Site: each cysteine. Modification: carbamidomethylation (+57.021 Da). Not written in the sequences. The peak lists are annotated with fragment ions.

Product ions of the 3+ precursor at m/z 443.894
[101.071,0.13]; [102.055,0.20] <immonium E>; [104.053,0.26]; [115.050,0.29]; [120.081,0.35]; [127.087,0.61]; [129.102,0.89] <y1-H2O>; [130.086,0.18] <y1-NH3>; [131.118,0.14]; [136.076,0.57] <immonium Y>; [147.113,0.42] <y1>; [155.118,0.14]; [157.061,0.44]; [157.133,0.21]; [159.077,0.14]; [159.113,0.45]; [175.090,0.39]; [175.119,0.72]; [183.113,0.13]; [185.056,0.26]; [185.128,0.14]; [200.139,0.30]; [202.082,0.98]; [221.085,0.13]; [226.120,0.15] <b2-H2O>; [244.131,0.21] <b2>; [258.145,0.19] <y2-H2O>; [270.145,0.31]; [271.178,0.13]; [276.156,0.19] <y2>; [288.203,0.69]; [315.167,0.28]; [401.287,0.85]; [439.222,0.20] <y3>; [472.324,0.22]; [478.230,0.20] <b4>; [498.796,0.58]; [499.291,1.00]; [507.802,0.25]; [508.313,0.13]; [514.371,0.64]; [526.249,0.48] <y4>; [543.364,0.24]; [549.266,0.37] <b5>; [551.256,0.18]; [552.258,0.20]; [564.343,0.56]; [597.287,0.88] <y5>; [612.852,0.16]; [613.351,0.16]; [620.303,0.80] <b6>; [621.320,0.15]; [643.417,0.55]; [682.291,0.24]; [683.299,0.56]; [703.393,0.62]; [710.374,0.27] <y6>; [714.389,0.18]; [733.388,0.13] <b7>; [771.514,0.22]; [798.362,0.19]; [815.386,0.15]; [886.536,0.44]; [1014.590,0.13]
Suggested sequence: KDYAAALASYEK (near certain, 99%)
Formula: C60H92N14O20
Calculated mass: 1328.6612 Da
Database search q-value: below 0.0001
Neutral mass: 1328.660 Da
Order taken from the database: K1-D2, Y3-A4
Further peaks fit a co-eluting peptide: SNIQDKELILR [z=3] - y1 175.119, b2 202.082, y2 288.203, b3 315.167, y3 401.287, y4 514.371, y5 643.417, y6 771.514, b7 815.386, y7 886.536, y8 1014.590

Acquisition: enzyme=trypsin. Instrument and fragmentation method: Orbitrap Exploris 480, HCD.